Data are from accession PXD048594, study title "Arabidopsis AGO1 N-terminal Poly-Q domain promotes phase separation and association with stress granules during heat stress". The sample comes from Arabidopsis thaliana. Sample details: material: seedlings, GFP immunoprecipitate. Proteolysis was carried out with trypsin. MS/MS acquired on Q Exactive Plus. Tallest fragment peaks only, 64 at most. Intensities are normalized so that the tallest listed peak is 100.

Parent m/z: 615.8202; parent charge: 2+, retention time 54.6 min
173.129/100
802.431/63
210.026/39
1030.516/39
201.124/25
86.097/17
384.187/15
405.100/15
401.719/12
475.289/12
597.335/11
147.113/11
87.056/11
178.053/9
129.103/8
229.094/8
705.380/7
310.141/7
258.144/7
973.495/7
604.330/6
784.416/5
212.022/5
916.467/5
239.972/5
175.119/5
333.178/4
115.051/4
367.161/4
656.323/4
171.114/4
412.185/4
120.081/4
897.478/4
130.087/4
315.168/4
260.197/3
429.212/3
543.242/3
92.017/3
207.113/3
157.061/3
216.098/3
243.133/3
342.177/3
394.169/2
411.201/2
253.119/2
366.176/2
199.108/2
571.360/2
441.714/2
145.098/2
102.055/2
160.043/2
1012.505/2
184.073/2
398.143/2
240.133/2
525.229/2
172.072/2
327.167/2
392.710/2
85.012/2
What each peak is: L/I immonium = 86.10 | N immonium = 87.06 | E immonium = 102.06 | int(GG) = 115.05 | y1-H2O = 129.10 | y1-NH3 = 130.09 | y1 = 147.11 | int(LG) = 171.11 | int(GN) = 172.07 | a2 = 173.13 | int(PT) = 199.11 | b2 = 201.12 | int(SQ) = 216.10 | int(GGN) = 229.09 | b3-H2O = 240.13 | b3 = 258.14 | y2 = 260.20 | b4 = 315.17 | int(LGGN) = 342.18 | y7-H2O 2+ = 392.71 | y7 2+ = 401.72 | b5-H2O = 411.20 | b5-NH3 = 412.19 | b5 = 429.21 | y4 = 475.29 | int(PTESQ) = 543.24 | y5 = 604.33 | int(PTESQL) = 656.32 | y6 = 705.38 | y7-H2O = 784.42 | y7 = 802.43 | y8 = 916.47 | y9 = 973.50 | y10-H2O = 1012.51 | y10 = 1030.52
Putative peptide: SLGGNPTESQLK, secure
Mods: none | Theoretical neutral mass: 1229.6252 Da | Precursor mass error: +0.5 ppm | Bond coverage: 9 of 11 | Neutral mass: 1229.626 Da | Order taken from the database: S1-L2, S9-Q10